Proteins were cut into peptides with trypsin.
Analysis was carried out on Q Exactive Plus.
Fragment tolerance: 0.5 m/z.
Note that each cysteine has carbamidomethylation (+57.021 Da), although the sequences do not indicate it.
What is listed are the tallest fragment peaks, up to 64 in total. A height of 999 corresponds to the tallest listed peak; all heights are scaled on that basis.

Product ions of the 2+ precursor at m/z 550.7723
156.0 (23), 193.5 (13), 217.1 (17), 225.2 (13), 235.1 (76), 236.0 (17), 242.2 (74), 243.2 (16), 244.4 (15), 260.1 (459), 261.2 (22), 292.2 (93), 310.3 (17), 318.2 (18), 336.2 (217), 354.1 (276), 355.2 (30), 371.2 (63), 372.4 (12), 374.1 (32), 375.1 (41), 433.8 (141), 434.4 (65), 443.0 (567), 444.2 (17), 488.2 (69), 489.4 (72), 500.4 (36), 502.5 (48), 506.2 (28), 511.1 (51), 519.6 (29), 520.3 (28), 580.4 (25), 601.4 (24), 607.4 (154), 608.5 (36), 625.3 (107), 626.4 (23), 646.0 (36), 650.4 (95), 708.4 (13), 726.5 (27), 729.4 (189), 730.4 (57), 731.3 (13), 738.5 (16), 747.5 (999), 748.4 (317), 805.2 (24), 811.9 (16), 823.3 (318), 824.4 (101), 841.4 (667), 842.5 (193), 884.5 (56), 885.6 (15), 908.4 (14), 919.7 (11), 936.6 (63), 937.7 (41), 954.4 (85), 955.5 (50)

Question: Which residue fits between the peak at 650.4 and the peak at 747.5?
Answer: With a residue mass of 97.1, proline (P) matches the gap of 97.1.

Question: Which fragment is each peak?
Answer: 217.1 -> b2, 242.2 -> y2-H2O, 260.1 -> y2, 336.2 -> b3-H2O, 354.1 -> b3, 355.2 -> b3 M+1, 375.1 -> y3, 433.8 -> y7-H2O++, 443.0 -> y7++, 500.4 -> y8++, 580.4 -> b5-H2O, 650.4 -> y5, 729.4 -> y6-H2O, 747.5 -> y6, 748.4 -> y6 M+1, 823.3 -> b7-H2O, 824.4 -> b7-H2O M+1, 841.4 -> b7, 842.5 -> b7 M+1, 884.5 -> y7, 885.6 -> y7 M+1, 936.6 -> b8-H2O, 937.7 -> b8-H2O M+1, 954.4 -> b8, 955.5 -> b8 M+1

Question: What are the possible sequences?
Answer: TDHPFQDLK (high)

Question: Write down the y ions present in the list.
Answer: y2, y3, y5, y6, y7 and y8.

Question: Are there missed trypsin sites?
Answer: No missed cleavages.

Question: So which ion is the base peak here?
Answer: That's y6 at m/z 747.5, in other words the last 6 residues (PFQDLK), charge 1+.